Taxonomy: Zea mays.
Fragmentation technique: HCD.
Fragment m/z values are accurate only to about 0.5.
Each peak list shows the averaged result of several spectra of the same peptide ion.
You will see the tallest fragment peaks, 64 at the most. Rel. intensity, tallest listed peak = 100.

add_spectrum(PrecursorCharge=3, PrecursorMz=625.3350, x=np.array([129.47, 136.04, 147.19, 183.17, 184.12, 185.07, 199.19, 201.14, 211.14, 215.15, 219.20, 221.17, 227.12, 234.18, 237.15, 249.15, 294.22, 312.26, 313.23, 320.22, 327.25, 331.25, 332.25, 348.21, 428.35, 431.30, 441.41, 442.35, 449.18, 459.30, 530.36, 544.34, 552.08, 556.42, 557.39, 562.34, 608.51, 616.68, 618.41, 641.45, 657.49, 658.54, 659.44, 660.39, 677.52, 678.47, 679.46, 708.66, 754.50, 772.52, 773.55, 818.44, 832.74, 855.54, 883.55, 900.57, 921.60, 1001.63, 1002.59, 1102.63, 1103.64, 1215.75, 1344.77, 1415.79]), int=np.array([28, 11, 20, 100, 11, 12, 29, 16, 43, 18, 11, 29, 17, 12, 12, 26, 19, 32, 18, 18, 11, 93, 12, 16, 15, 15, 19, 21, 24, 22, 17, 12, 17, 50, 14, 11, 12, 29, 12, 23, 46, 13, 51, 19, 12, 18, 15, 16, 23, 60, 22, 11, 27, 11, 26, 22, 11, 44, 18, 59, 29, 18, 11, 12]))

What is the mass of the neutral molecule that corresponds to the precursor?
Take the m/z, subtract 1.00728, multiply what remains by 3, and you get 1872.983 Da.

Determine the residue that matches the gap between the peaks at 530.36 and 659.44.
Observed difference: 129.08. Matching residue: glutamate (E). Residue mass: 129.04.

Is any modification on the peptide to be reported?
No modifications to list.

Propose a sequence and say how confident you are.
PLTFAEITTQDTPKPSK, probability 99%

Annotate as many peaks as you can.
147.19 y1+, 183.17 a2+, 211.14 b2+, 234.18 y2+, 294.22 b3-H2O+, 312.26 b3+, 331.25 y3+, 428.35 b8-H2O++, 431.30 a4+, 441.41 b4-H2O+ or y4-H2O+, 449.18 y12+++, 459.30 b4+ or y4+, 530.36 b5+, 552.08 y10++ or b10++, 556.42 y5+, 557.39 y5+ M+1, 608.51 y11++, 641.45 b6-H2O+, 657.49 y6+, 658.54 y6+ M+1, 659.44 b6+, 660.39 b6+ M+1, 708.66 y13++ or b13++, 754.50 b7-H2O+ or y7-H2O+, 772.52 y7+ or b7+, 832.74 y15++, 855.54 b8-H2O+ or b16-H2O++, 883.55 y8-NH3+, 900.57 y8+, 1001.63 y9+, 1002.59 y9+ M+1, 1102.63 y10+ or b10+, 1215.75 y11+, 1344.77 y12+, 1415.79 y13+ or b13+

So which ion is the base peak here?
m/z 183.17 corresponds to a2+, i.e. the first 2 residues (PL), charge 1+, minus CO.

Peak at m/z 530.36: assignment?
m/z 530.36 is due to b5+, that is, the first 5 residues (PLTFA), charge 1+.

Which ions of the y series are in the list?
y1, y2, y3, y5, y6, y8, y9, y11, y12 and y15.